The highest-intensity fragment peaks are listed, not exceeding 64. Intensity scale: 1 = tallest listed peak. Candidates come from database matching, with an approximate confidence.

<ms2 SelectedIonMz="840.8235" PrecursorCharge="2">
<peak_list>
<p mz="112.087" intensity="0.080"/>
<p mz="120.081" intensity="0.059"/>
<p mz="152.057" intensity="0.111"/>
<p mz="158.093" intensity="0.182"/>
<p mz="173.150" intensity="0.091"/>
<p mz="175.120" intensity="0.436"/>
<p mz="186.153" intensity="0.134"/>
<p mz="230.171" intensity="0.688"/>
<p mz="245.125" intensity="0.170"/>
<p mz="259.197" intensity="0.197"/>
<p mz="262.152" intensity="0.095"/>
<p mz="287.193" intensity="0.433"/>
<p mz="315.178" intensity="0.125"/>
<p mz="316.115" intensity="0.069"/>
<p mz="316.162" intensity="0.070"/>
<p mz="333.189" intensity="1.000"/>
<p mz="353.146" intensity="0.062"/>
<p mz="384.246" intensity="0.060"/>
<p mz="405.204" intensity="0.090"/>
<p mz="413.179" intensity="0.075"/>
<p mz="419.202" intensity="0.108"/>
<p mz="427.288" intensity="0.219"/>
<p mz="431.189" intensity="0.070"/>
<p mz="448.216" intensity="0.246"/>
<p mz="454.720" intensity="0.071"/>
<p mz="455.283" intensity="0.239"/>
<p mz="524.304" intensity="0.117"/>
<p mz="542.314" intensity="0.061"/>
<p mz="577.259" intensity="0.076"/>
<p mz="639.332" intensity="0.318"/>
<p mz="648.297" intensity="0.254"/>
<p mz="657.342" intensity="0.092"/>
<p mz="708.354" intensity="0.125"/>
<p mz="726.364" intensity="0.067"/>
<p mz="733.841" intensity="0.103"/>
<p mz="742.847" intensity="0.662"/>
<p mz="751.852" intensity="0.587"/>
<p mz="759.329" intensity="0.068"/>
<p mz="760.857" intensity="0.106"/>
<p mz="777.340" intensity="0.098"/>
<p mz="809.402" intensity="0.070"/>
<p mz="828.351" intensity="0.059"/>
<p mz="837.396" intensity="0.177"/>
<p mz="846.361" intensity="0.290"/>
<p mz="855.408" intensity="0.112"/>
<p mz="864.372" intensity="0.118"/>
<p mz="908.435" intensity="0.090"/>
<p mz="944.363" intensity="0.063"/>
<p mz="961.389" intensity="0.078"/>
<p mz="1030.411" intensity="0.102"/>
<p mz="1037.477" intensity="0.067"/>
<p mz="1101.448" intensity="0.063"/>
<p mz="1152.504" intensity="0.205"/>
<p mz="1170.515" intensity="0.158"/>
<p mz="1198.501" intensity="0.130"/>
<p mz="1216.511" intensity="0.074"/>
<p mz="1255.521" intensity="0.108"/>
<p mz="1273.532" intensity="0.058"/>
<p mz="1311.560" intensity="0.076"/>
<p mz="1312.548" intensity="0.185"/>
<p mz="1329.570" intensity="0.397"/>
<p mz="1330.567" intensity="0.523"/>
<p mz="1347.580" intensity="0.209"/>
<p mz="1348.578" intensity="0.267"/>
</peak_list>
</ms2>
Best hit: [TMT6plex]-GPAS[Phospho]DS[Phospho]EAEDASR
Confidence: 0.99
Close rivals: nothing close
Mods: a TMT 6/10/11-plex tag on the N-terminus, phosphorylation on S4 and phosphorylation on S6 | Mass error: +2.6 ppm | Explained intensity: 49% | Cleavages seen: 10 of 12 | Protein match: Protein IWS1 homolog (Iws1, Q8C1D8) | Observed mass: 1679.632 Da | Order not shown by the fragments: S4-S6
What each peak is:
175.120	y(1) +R
262.152	y(2) +S
333.189	y(3) +A
448.216	y(4) +D
577.259	y(5) +E
648.297	y(6) +A
777.340	y(7) +E
287.193	b(1) +[TMT6plex]-G
384.246	b(2) +P
455.283	b(3) +A
158.093	y(1)-NH3
245.125	y(2)-NH3
315.178	y(3)-H2O
316.162	y(3)-NH3
431.189	y(4)-NH3
759.329	y(7)-H2O
846.361	y(8)-H3PO4
961.389	y(9)-H3PO4
524.304	b(4)-H3PO4
639.332	b(5)-H3PO4
259.197	a(1)
427.288	a(3)
316.115	int AED
112.087	imm. R-NH3
230.171	intact tag

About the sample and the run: The origin of the sample is Mus musculus.